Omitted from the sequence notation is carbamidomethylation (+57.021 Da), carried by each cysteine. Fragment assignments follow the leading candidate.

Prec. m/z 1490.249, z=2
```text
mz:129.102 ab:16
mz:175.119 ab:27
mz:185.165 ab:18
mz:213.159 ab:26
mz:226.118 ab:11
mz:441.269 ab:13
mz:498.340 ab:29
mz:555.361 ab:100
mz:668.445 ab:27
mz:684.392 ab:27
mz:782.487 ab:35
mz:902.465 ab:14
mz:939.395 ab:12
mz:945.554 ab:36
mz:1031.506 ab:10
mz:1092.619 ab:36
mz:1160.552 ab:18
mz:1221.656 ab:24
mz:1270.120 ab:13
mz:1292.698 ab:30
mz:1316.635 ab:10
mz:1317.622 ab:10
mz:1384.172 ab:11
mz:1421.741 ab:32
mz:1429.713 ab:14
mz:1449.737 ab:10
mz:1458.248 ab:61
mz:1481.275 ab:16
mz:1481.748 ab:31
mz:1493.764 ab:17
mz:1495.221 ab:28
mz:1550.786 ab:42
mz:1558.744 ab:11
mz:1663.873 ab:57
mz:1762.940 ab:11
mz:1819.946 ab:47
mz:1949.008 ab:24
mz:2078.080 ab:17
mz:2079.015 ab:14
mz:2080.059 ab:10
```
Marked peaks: 175.119 y1+ | 185.165 a2+ | 213.159 b2+ | 441.269 b4+ | 498.340 y4+ | 555.361 y5+ | 668.445 y6+ | 684.392 b6+ | 782.487 y7+ | 902.465 b8+ | 945.554 y8+ | 1031.506 b9+ | 1092.619 y9+ | 1160.552 b10+ | 1221.656 y10+ | 1270.120 y22++ | 1292.698 y11+ | 1316.635 b12+ | 1384.172 y24++ | 1421.741 y12+ | 1429.713 b13+ | 1458.248 precursor-CH4SO++ | 1481.748 precursor-NH3++ | 1550.786 y13+ | 1663.873 y14+ | 1762.940 y15+ | 1819.946 y16+ | 1949.008 y17+
Candidates, best first:
1. LVLDKDM(+15.99)AEEGVLEEAEFYNIGPLIR (high, 99%)
Mods: oxidation on M7
Bond coverage: 19 of 25
Source protein: BTB/POZ domain-containing protein KCTD17 (KCTD17, Q8N5Z5)
Protein positions: 90-115
Protein's organism: Homo sapiens
Observed mass: 2978.483 Da

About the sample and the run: The sample was sourced from Homo sapiens. Cleavage enzyme: trypsin. Method used for fragmentation: HCD.